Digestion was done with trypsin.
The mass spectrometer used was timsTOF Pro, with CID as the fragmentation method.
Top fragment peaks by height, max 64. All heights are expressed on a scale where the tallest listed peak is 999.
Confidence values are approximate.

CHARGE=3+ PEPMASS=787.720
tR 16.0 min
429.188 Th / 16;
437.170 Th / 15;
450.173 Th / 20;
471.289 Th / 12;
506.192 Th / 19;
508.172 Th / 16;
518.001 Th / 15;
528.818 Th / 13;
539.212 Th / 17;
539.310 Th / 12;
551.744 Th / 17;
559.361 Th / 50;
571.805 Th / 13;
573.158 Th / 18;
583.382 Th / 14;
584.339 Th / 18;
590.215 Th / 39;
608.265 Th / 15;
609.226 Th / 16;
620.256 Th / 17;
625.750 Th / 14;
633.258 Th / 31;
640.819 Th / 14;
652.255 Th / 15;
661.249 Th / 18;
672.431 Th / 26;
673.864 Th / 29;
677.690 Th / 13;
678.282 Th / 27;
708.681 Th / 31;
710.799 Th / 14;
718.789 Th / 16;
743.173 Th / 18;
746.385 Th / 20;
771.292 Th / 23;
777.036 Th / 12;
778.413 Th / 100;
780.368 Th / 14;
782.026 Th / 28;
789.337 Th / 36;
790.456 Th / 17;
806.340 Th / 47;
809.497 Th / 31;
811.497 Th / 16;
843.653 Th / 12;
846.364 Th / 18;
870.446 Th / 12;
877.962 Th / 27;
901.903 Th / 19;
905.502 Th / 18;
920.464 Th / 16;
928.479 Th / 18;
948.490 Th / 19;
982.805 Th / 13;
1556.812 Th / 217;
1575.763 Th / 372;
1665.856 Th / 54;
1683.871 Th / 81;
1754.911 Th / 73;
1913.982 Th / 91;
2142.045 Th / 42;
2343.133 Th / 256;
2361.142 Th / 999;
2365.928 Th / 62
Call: YGNNGTAQPNDSSFVHLVTALR 90%
Elemental formula: C102H157N31O34; Calculated mass: 2360.1509 Da; Neutral mass: 2360.138 Da; Cleavage: one end was not made by the enzyme
Peak identities:
506.192,b5
559.361,y5
590.215,b6-17
661.249,b7-17
672.431,y6
678.282,b7
778.413,y14(2+)
806.340,b8
809.497,y7
877.962,y16(2+)
901.903,b17(2+)
928.479,y17(2+)
948.490,y18-17(2+)
1665.856,y15-18
1683.871,y15
1754.911,y16
2361.142,parent